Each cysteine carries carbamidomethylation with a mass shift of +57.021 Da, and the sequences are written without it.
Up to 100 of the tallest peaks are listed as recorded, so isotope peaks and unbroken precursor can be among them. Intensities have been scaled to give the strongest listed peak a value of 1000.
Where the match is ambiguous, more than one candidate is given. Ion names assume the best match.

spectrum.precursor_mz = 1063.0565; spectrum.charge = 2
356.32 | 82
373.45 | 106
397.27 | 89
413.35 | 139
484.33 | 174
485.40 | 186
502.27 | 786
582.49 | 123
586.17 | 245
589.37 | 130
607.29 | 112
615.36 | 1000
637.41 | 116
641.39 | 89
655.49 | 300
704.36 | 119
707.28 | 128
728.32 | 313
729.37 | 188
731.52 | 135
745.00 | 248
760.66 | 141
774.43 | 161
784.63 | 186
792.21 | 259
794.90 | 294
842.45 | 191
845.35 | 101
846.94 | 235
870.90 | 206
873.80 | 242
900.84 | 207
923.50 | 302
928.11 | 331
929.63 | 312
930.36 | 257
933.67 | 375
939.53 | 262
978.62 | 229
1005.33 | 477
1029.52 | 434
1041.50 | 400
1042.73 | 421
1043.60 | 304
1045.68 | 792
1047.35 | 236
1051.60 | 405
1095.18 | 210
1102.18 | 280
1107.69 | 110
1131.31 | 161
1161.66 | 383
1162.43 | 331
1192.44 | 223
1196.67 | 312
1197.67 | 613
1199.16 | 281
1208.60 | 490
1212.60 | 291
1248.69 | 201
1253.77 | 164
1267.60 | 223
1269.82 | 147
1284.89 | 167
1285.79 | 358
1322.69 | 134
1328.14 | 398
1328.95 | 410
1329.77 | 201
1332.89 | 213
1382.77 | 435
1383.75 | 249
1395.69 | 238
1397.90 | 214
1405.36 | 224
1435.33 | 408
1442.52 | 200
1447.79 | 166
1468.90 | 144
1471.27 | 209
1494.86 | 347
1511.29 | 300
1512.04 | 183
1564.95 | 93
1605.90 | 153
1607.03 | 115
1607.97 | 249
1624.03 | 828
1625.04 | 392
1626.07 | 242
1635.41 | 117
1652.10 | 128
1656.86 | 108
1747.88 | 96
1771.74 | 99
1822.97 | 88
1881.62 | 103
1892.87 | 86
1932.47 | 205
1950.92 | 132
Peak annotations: [(929.63, "y7"), (1042.73, "y8 +L"), (586.17, "y9++ +Q"), (1284.89, "y10 +N"), (1397.90, "y11 +I"), (1624.03, "y13 +LL"), (728.32, "b6"), (1196.67, "b10"), (1382.77, "b11 +W"), (1950.92, "b16"), (356.32, "b3-H2O"), (484.33, "b4-H2O or y4-H2O"), (485.40, "y4-NH3 or b4-NH3"), (502.27, "b4 or y4"), (615.36, "b5 or y5"), (1605.90, "b13-H2O or y13-H2O"), (729.37, "b6 isotope"), (1043.60, "y8 isotope"), (1383.75, "b11 isotope"), (1625.04, "y13 isotope")]
Sequences that fit:
* (+43.01)-DNTQLLINQLWQLPTER: 0.80

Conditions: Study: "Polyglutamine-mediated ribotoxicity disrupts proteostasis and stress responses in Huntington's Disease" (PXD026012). Species listed for the study: Homo sapiens and Mus musculus. Conditions of this sample: method: CID, ion trap MS/MS peak list (MaxQuant). Proteolysis was carried out with trypsin. The fragment scans are low resolution (about ±0.5 m/z).